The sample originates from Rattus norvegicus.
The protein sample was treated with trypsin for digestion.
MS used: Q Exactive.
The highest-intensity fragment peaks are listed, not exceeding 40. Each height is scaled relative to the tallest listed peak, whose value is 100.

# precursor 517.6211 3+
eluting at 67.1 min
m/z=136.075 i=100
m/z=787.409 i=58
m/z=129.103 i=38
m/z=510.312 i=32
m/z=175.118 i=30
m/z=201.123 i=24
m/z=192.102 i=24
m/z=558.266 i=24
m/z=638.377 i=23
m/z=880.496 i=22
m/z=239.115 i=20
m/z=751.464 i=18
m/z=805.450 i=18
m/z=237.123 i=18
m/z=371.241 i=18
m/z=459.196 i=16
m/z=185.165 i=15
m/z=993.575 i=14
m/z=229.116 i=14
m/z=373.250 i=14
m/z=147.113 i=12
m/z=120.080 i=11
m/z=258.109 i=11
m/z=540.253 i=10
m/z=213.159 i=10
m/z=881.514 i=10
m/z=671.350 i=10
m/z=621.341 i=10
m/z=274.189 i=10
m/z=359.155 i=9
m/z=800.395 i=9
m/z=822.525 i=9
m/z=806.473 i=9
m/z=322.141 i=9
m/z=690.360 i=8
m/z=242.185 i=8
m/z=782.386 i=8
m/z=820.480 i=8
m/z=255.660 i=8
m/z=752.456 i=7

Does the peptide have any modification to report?
No modifications to list.

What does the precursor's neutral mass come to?
Result 1549.841 Da; calc: (m/z − 1.00728) × 3.

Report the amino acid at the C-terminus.
Arginine (R)

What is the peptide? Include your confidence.
HTGYVIELQHVVR
Probability correct: 99%

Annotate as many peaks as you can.
136.075 Imm-Y; 175.118 y1; 185.165 int(VI-CO); 213.159 int(VI); 239.115 b2; 255.660 y4++; 274.189 y2; 322.141 int(TGY); 373.250 y3; 459.196 b4; 510.312 y4; 540.253 b5-H2O; 558.266 b5; 621.341 y5-NH3; 638.377 y5; 671.350 b6; 751.464 y6; 782.386 b7-H2O; 800.395 b7; 880.496 y7; 993.575 y8

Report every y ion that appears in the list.
y1, y2, y3, y4, y5, y6, y7 and y8.

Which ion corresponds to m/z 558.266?
m/z 558.266, ion b5, the first 5 residues (HTGYV), charge 1+.